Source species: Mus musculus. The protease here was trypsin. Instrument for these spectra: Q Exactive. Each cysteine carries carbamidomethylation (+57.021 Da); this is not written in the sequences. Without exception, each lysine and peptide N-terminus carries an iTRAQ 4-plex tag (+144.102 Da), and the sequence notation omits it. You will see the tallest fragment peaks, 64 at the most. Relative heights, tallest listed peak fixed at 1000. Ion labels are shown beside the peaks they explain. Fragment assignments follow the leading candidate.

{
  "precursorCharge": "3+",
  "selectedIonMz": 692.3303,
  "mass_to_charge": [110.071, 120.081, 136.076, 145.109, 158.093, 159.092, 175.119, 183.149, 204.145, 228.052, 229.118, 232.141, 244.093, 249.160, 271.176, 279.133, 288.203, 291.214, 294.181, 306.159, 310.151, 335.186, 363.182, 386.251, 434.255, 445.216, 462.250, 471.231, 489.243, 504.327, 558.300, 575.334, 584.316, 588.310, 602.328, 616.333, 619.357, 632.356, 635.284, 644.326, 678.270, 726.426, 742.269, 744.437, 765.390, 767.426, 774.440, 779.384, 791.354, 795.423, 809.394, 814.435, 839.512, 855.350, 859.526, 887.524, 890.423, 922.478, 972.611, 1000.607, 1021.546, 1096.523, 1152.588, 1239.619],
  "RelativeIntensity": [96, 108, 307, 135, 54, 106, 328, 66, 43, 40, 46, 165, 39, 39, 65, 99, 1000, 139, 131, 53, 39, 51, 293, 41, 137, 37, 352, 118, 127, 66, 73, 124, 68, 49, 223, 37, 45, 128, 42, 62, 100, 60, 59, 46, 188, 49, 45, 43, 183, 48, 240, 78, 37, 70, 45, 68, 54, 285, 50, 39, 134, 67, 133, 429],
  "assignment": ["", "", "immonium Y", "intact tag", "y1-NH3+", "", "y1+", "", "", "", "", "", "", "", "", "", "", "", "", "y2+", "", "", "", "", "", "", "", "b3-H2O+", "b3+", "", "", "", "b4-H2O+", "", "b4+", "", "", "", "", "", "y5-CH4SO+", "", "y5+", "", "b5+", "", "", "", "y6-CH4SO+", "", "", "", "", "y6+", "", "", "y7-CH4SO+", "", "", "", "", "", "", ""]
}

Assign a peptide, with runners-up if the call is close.
ENTIYIDQVLCM(+15.99)EMR
Probability correct: 0.98

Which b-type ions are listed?
b3, b4 and b5.

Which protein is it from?
Tektin-1 (Tekt1, Q9DAJ2), residues 380 to 394.

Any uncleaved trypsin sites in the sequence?
It has none.